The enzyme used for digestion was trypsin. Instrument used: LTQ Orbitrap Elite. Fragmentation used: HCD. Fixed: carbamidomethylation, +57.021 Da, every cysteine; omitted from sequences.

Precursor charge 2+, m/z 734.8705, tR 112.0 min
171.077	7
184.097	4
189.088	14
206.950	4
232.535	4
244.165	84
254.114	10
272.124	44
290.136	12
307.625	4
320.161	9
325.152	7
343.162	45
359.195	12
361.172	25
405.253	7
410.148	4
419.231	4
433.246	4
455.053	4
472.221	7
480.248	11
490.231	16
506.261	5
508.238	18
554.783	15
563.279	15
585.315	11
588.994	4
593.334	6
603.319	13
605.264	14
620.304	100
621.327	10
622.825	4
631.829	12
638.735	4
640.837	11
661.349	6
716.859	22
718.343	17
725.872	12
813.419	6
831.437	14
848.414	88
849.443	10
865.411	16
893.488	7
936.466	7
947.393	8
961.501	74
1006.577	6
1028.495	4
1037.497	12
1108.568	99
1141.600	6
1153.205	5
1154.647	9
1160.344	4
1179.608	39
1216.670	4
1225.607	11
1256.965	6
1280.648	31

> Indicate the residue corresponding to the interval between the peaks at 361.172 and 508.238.
Gap of 147.066 observed, consistent with residue mass 147.068 for phenylalanine (F).

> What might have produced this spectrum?
STTAFLK(succ)GGFDPK
Conf.: very strong

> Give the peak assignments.
171.077 (b2-18) | 189.088 (b2) | 244.165 (y2) | 272.124 (b3-18) | 290.136 (b3) | 320.161 (int(TAF)) | 343.162 (b4-18) | 359.195 (y3) | 361.172 (b4) | 433.246 (int(TAFL)) | 480.248 (a5) | 490.231 (b5-18) | 506.261 (y4) | 508.238 (b5) | 554.783 (y9^2+) | 563.279 (y5) | 593.334 (a6) | 603.319 (b6-18) | 620.304 (y6) | 621.327 (b6) | 631.829 (y11-18^2+) | 640.837 (y11^2+) | 725.872 (parent-18^2+) | 831.437 (b7-18) | 848.414 (y7) | 849.443 (b7) | 961.501 (y8) | 1108.568 (y9) | 1179.608 (y10) | 1280.648 (y11)

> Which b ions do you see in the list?
b2, b3, b4, b5, b6 and b7.

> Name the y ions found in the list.
y2, y3, y4, y5, y6, y7, y8, y9, y10 and y11.

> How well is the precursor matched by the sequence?
Referenced to the computed m/z of 734.8696, the error is +1.3 ppm.